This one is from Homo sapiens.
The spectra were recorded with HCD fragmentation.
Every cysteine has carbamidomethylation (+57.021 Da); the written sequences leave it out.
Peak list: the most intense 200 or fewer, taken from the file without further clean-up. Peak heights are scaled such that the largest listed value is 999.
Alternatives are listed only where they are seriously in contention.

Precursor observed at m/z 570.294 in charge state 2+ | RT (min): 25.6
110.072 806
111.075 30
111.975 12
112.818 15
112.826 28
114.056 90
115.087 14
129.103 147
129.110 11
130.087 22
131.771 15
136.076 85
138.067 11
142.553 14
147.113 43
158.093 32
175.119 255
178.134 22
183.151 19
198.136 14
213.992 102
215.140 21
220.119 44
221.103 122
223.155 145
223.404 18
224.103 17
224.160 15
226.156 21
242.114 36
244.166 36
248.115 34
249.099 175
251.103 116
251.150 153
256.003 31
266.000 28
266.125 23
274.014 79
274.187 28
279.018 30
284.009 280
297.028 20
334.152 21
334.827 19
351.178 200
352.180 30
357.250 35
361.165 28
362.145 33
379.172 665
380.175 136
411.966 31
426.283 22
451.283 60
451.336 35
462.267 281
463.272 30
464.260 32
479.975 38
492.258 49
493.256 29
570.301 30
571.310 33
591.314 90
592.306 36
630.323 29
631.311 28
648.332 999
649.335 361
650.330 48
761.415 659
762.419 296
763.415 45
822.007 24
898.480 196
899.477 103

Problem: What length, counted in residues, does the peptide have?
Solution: Length: 10 residues.

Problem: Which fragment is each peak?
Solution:
175.119: y1+
274.187: y2+
462.267: y4+
591.314: y5+
648.332: y6+
761.415: y7+
898.480: y8+
114.056: b1+
242.114: b2+
379.172: b3+
492.258: b4+
158.093: y1-NH3+
630.323: y6-H2O+
631.311: y6-NH3+
224.103: b2-H2O+
361.165: b3-H2O+
362.145: b3-NH3+
351.178: a3+
464.260: a4+
223.155: internal HL-CO
251.150: internal HL
266.125: internal QH
110.072: H immonium
111.075: H immonium isotope
224.160: internal HL-CO isotope
352.180: a3+ isotope
380.175: b3+ isotope
463.272: y4+ isotope
649.335: y6+ isotope
762.419: y7+ isotope
899.477: y8+ isotope

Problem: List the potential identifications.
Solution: [Acetyl]-AQHLGESTVR
Estimated probability: 99%

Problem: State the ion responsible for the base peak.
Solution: The ion y6+ accounts for m/z 648.332: the last 6 residues (GESTVR), charge 1+.